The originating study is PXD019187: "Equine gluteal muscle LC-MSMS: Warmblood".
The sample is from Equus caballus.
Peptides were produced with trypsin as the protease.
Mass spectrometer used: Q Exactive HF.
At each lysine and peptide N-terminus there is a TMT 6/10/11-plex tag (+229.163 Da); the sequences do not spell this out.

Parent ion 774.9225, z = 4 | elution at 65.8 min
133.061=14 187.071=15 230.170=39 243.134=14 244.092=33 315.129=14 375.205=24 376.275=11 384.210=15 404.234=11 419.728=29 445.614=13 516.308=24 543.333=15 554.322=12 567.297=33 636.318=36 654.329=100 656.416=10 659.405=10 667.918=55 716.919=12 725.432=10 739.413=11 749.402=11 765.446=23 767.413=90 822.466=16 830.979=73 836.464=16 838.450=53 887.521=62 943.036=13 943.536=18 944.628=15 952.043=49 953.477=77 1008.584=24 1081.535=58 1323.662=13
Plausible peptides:
* SSYSLADQLELNPDFSRPNKK [near certain, 99%]
Molecular formula: C129[13C]12H225N32[15N]3O42
Intensity explained: 90%
Bonds covered: 15 of 20
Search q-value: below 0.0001
Protein match: Glycogen debranching enzyme (AGL, A8BQB4)
Residues: 171-191
Protein's organism: Equus caballus
Measured neutral mass: 3095.661 Da
Fragment matches:
133.061=14(unknown) 187.071=15(int AD) 230.170=39(cleaved tag) 243.134=14(int LE) 244.092=33(int DQ) 315.129=14(int ADQ) 375.205=24(unknown) 376.275=11(y1) 384.210=15(unknown) 404.234=11(b2) 419.728=29(unknown) 445.614=13(y7+++) 516.308=24(y9+++) 543.333=15(unknown) 554.322=12(y10+++) 567.297=33(b3) 636.318=36(b4-H2O) 654.329=100(b4) 656.416=10(unknown) 659.405=10(y7-NH3++) 667.918=55(y7++) 716.919=12(y8-NH3++) 725.432=10(y8++) 739.413=11(a5) 749.402=11(b5-H2O) 765.446=23(y9-NH3++) 767.413=90(b5) 822.466=16(y10-NH3++) 830.979=73(y10++) 836.464=16(unknown) 838.450=53(b6) 887.521=62(y11++) 943.036=13(y12-H2O++) 943.536=18(y12-NH3++) 944.628=15(y4) 952.043=49(y12++) 953.477=77(b7) 1008.584=24(y13++) 1081.535=58(b8) 1323.662=13(b10)